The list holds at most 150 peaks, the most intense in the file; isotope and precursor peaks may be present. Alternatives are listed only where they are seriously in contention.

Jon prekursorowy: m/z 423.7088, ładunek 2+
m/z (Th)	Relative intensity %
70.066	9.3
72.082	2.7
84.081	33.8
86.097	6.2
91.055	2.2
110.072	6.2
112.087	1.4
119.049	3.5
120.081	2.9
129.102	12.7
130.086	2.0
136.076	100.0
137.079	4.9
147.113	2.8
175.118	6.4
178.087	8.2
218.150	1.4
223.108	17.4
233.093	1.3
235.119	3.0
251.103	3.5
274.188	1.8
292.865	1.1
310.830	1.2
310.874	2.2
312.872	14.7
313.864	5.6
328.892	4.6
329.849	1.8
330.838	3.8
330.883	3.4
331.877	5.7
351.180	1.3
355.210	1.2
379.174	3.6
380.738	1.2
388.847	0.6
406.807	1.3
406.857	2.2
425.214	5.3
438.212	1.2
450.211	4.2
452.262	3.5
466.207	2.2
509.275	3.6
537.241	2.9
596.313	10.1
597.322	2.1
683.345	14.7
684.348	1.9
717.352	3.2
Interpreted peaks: 136.08 immonium Y, 84.08 immonium K-NH3, 223.11 a2, 683.35 y7, 129.10 y1-H2O, 596.31 y6, 70.07 immonium P, 110.07 immonium H, 137.08 immonium Y 13C, 379.17 internal SGPH, 251.10 b2, 452.26 y4, 235.12 internal PH, 147.11 y1, 597.32 y6 13C, 130.09 y1-NH3, 684.35 y7 13C, 218.15 y2, 233.09 b2-H2O, 355.21 y3
Call: YSSGPHAK
Probability correct: 0.99
Mass error: -0.1 ppm
Matched intensity: 68%
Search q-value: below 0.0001
Order not shown by the fragments: S3-G4

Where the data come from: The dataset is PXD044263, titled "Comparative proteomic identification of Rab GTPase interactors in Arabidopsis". Sample origin: Arabidopsis thaliana. The digest was prepared with trypsin. Instrument used: Q Exactive.